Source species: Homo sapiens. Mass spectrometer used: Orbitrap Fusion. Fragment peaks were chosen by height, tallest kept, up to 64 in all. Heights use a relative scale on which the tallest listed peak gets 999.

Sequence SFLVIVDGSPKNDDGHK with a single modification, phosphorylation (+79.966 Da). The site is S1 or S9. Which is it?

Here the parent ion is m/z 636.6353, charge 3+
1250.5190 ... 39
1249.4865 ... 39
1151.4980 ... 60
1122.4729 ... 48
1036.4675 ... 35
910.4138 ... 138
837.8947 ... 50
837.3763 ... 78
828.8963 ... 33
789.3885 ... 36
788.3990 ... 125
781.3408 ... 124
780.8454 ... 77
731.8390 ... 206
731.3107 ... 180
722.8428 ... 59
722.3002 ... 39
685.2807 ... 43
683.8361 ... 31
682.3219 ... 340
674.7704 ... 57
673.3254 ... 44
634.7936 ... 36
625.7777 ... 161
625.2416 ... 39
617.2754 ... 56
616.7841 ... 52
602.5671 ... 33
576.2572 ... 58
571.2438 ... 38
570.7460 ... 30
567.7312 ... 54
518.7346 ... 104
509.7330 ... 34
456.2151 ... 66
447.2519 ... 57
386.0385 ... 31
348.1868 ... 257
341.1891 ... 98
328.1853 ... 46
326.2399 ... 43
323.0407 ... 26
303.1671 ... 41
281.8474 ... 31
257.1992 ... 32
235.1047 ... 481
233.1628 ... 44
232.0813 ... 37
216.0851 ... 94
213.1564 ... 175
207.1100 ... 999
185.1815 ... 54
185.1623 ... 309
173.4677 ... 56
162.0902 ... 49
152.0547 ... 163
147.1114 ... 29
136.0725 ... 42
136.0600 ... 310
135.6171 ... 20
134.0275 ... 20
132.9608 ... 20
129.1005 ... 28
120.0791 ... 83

Answer: S9 (SFLVIVDGS[+79.9663]PKNDDGHK). When tested against b2 at 235.1047, b3 at 348.1868 and y13 2+ at 731.3107, the placement at S9 holds and the placement at S1 does not.

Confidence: confident, 99%
Annotation: 147.1114 = y1; 341.1891 = y3; 456.2151 = y4; 571.2438 = y5; 685.2807 = y6; 910.4138 = y8; 567.7312 = y10 2+; 1249.4865 = y11; 625.2416 = y11 2+; 674.7704 = y12 2+; 731.3107 = y13 2+; 780.8454 = y14 2+; 837.3763 = y15 2+; 235.1047 = b2; 348.1868 = b3; 447.2519 = b4; 129.1005 = y1-H2O; 1036.4675 = y10-H3PO4; 518.7346 = y10-H3PO4 2+; 1151.4980 = y11-H3PO4; 576.2572 = y11-H3PO4 2+; 625.7777 = y12-H3PO4 2+; 682.3219 = y13-H3PO4 2+; 722.3002 = y13-H2O 2+; 788.3990 = y15-H3PO4 2+; 207.1100 = a2; 185.1623 = internal-LV-CO; 213.1564 = internal-LV; 326.2399 = internal-LVI; 328.1853 = internal-IVD; 120.0791 = immonium F; 781.3408 = y14 2+ iso1